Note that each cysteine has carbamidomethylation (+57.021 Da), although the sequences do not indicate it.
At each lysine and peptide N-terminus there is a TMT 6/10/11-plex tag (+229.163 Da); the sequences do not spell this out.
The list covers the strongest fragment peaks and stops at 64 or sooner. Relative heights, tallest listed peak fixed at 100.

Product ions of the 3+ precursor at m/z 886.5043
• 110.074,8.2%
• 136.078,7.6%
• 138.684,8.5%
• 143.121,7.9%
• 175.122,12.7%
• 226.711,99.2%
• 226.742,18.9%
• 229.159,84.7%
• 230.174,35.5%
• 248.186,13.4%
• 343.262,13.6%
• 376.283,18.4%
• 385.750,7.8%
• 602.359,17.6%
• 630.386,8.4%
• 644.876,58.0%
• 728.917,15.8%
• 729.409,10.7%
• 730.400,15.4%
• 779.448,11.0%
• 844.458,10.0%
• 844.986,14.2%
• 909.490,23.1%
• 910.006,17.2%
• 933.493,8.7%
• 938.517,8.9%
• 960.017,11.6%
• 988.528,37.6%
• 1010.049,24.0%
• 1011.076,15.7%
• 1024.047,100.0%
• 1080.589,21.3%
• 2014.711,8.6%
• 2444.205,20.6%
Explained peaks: y2 = 229.159 | b5 = 730.400 | b9++ = 644.876 | b11++ = 728.917 | b12++ = 779.448 | b14++ = 909.490 | b15++ = 960.017 | b16++ = 988.528 | b17++ = 1024.047 | b18++ = 1080.589 | intact tag = 230.174 | b11++ iso1 = 729.409 | b14++ iso1 = 910.006
Putative peptide: GDTVQGGSKPATMETGAIVAVPL (very strong, 99%)
Modified residues: only the fixed ones; Formula: C110[13C]8H199N27[15N]2O37S; Calculated mass: 2656.4511 Da; Intensity explained: 56%; Cleavages seen: 10 of 22; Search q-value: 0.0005; Precursor neutral mass: 2656.491 Da; Specificity: one end was not made by the enzyme

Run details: Sample from Arabidopsis thaliana. Conditions of this sample: material: whole seedlings. The sample was digested using trypsin. Spectra were recorded on Q Exactive using HCD fragmentation.